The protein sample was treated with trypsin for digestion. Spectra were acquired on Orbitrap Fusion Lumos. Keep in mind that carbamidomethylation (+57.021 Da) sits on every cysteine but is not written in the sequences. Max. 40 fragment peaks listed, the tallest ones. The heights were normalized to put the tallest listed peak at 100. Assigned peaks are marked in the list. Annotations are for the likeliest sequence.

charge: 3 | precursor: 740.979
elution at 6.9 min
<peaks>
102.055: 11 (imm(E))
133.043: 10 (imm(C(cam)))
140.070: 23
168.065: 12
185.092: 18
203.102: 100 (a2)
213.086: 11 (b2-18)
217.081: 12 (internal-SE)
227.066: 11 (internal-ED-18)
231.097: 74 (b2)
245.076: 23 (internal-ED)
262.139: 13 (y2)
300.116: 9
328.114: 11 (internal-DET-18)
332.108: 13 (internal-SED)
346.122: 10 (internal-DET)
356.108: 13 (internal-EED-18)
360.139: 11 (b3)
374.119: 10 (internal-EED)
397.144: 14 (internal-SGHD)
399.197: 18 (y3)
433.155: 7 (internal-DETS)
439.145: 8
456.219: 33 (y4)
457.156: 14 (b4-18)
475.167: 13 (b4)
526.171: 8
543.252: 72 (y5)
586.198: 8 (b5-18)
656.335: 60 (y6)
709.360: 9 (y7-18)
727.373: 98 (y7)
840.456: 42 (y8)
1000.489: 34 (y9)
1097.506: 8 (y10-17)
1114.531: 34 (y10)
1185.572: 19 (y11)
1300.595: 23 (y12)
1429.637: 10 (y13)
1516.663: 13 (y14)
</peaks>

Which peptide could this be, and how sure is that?
TEEDETSEDANCLALSGHDK (prob. 99%)

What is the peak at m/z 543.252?
The peak at m/z 543.252 is y5: the last 5 residues (SGHDK), charge 1+.

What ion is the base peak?
The signal at m/z 203.102 corresponds to a2, namely the first 2 residues (TE), charge 1+, minus CO.

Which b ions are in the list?
b2, b3 and b4.

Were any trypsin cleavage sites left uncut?
No missed sites.